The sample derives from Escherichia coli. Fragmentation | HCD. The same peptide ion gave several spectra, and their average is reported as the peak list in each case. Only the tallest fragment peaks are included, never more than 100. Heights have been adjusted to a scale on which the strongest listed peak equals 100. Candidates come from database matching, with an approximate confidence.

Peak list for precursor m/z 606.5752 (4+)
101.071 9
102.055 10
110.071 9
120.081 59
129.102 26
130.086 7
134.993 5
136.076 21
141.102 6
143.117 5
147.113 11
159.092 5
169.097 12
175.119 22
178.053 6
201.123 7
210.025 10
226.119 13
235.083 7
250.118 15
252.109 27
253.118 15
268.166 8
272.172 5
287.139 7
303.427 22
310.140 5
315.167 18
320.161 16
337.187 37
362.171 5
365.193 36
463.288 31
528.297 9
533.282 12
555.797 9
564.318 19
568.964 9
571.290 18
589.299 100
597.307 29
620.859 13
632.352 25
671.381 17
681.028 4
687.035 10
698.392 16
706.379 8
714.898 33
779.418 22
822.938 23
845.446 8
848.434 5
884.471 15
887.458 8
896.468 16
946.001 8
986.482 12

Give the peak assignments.
175.119 y1 +R, 463.288 y8²⁺, 564.318 y10²⁺ +SD, 620.859 y11²⁺ +I, 671.381 y12²⁺ +T, 714.898 y13²⁺ +S, 822.938 y15²⁺ +SE, 896.468 y16²⁺ +F, 946.001 y17²⁺ +V, 687.035 y19³⁺ +PA, 252.109 b2 +NH, 365.193 b3 +I, 533.282 b5 +PA, 632.352 b6 +V, 779.418 b7 +F, 555.797 y10-NH3²⁺, 706.379 y13-NH3²⁺, 887.458 y16-H2O²⁺, 235.083 b2-NH3, 848.434 b8-H2O, 141.102 internal PA-CO, 169.097 internal PA, 201.123 internal IS, 268.166 internal PAV, 101.071 imm Q, 102.055 imm E, 110.071 imm H, 120.081 imm F

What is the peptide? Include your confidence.
NHIPAVFSESTISDKPARQVAR (prob. 0.99)